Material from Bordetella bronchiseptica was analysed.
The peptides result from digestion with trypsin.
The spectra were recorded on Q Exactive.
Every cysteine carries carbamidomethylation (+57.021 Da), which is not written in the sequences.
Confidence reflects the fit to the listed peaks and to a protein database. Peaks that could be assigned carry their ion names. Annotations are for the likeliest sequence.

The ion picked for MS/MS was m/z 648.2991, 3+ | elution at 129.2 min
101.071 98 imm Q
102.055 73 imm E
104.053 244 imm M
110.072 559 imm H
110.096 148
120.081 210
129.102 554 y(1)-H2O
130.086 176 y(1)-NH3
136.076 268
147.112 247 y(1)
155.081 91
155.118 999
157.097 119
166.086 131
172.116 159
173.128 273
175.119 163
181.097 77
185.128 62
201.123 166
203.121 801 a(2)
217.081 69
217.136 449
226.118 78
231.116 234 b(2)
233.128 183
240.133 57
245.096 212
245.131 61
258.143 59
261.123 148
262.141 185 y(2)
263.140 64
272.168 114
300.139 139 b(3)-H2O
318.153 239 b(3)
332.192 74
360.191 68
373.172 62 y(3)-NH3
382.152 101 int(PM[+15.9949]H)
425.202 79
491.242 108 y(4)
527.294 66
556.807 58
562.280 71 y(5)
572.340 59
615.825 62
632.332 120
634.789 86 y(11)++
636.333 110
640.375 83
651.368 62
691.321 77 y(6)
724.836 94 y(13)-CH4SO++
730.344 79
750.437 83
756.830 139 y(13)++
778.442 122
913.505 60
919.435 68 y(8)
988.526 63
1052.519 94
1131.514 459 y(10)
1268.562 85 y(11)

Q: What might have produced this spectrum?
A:
  VMSLPM[+15.9949]HPDLDEATQDK - 0.99

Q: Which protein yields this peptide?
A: DegT/DnrJ/EryC1/StrS aminotransferase family protein (L490_5011, A0ABR4RGA7), residues 340 to 356.

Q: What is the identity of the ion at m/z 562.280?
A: The peak at m/z 562.280 is the ion y(5), which here means the last 5 residues (ATQDK), charge 1+.